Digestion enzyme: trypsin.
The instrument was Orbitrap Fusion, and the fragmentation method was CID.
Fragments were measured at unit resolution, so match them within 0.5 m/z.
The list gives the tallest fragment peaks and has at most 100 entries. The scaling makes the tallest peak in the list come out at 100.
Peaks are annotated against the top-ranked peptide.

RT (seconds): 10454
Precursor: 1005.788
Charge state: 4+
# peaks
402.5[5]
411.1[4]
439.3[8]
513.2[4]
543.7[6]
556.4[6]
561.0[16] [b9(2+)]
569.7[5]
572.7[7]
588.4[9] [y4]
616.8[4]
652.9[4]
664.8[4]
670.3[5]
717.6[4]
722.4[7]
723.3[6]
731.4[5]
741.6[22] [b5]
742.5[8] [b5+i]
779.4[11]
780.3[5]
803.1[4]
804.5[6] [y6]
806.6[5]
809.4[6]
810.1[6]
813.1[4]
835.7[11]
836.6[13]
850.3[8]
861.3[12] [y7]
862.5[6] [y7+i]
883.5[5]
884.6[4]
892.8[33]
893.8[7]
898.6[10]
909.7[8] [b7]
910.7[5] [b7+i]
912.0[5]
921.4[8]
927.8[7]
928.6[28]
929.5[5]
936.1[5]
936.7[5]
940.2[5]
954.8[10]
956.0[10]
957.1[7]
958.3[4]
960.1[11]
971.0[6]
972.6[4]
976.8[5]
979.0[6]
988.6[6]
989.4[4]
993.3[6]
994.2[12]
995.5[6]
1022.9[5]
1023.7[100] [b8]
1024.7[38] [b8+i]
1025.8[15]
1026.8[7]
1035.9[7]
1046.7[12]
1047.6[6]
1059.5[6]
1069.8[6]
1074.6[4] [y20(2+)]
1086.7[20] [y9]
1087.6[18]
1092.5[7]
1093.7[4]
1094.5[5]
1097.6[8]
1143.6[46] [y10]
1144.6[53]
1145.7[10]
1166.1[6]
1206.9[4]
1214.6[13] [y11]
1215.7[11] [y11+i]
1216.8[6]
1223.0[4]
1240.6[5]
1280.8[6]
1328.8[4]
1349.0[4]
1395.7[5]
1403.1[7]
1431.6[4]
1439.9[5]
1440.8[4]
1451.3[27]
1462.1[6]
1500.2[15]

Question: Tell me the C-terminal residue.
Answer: The residue is arginine (R).

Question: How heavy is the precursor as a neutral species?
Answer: 4019.123 Da, found by subtracting 1.00728 from the m/z and multiplying the difference by 4.

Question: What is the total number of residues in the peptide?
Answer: 36 residues in total.

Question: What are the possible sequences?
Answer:
1. [TMT6plex]-ILLTAPANPPPFPADQPVGGSFYLLAGPQGSEWVQR: 99%

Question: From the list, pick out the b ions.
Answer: b5, b7, b8 and b9.